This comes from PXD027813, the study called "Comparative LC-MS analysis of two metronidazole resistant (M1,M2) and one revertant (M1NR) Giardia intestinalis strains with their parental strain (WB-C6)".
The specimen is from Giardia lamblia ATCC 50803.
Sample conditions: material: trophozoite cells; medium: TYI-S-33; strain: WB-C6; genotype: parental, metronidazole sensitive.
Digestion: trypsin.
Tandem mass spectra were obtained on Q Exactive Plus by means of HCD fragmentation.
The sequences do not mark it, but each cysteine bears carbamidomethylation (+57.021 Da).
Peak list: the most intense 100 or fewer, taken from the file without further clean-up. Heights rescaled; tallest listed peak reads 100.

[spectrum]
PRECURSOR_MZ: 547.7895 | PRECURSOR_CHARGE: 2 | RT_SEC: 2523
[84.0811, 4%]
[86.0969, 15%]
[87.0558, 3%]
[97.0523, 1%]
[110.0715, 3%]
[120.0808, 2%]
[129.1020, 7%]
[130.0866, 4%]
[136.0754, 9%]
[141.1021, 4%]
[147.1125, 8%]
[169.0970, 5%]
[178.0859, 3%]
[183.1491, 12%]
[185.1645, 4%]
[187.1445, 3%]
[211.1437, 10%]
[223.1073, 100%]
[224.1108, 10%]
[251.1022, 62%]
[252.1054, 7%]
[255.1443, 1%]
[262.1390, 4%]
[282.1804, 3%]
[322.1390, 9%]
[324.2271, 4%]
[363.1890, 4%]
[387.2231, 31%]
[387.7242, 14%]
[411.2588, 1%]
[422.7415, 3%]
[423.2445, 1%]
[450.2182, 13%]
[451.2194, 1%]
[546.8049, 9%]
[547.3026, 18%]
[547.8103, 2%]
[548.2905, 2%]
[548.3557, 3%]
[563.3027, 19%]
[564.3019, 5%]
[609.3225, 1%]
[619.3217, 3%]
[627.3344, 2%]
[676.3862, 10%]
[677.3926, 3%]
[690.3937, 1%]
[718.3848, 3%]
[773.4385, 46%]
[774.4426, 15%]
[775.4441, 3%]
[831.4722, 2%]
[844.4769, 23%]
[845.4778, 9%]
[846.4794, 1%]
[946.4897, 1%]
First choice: SYAPIISSEK (confidence 0.99)
Mods: none | Elemental formula: C49H79N11O17 | Cleavages seen: 7 of 9 | Protein: Tubulin alpha chain (GL50803_00103676, A8BPC0) | Taxon: Giardia intestinalis | Order taken from the database: S1-Y2, S8-E9
Labelled peaks: 147.1125 is y1 +K, 363.1890 is y3 +SE, 450.2182 is y4 +S, 563.3027 is y5 +I, 676.3862 is y6 +I, 773.4385 is y7 +P, 387.2231 is y7^2, 844.4769 is y8 +A, 422.7415 is y8^2, 251.1022 is b2 +SY, 322.1390 is b3 +A, 129.1020 is y1-18, 130.0866 is y1-17, 223.1073 is a2, 141.1021 is internal-AP-28, 169.0970 is internal-AP, 183.1491 is internal-PI-28, 211.1437 is internal-PI, 282.1804 is internal-API, 324.2271 is internal-PII, 411.2588 is internal-PIIS, 627.3344 is internal-PIISSE, 84.0811 is Imm-K-17, 86.0969 is Imm-L/I, 136.0754 is Imm-Y, 224.1108 is a2 isotope, 252.1054 is b2 isotope, 387.7242 is y7^2 isotope, 423.2445 is y8^2 isotope, 451.2194 is y4 isotope, 564.3019 is y5 isotope, 677.3926 is y6 isotope, 774.4426 is y7 isotope, 775.4441 is y7 2nd isotope, 845.4778 is y8 isotope, 846.4794 is y8 2nd isotope